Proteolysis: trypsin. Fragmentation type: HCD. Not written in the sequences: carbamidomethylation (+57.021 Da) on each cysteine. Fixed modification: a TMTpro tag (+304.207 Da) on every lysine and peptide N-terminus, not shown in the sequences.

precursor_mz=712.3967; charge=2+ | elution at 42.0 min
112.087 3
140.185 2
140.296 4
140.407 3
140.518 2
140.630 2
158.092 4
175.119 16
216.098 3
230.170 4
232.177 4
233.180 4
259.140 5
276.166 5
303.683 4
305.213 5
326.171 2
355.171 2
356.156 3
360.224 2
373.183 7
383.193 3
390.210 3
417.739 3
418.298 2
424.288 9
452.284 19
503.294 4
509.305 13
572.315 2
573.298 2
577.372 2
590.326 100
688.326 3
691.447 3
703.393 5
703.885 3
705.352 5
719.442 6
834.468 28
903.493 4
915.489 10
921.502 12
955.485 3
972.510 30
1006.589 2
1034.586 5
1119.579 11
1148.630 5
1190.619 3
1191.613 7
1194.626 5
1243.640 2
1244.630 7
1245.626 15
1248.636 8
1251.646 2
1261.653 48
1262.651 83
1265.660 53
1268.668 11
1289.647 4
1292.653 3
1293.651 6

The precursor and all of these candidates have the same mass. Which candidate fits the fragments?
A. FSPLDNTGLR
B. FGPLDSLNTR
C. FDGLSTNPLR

B; FGPLDSLNTR. b and y ions matched to peaks: 3 for A, 15 for B and 3 for C.

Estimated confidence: confident
Fragment assignments: y5+ = 590.33, y9+ = 972.51, b5+ = 834.47, b1+ = 452.28, y1+ = 175.12, b2+ = 509.31, b6+ = 921.50, y8+ = 915.49, a1+ = 424.29, y3-NH3+ = 373.18, b4+ = 719.44, b7+ = 1034.59, parent-H2O++ = 703.39, tag ion = 305.21, y6+ = 705.35, y2+ = 276.17, b8+ = 1148.63, y2-NH3+ = 259.14, b6-H2O+ = 903.49, y4+ = 503.29, y1-NH3+ = 158.09, internal GPLD = 383.19, y3+ = 390.21, y9-NH3+ = 955.49, y6-NH3+ = 688.33, parent-NH3++ = 703.89, imm. R-NH3 = 112.09, internal NT = 216.10, a4+ = 691.45, internal PLD = 326.17, y5-NH3+ = 573.30, y5-H2O+ = 572.32, a7+ = 1006.59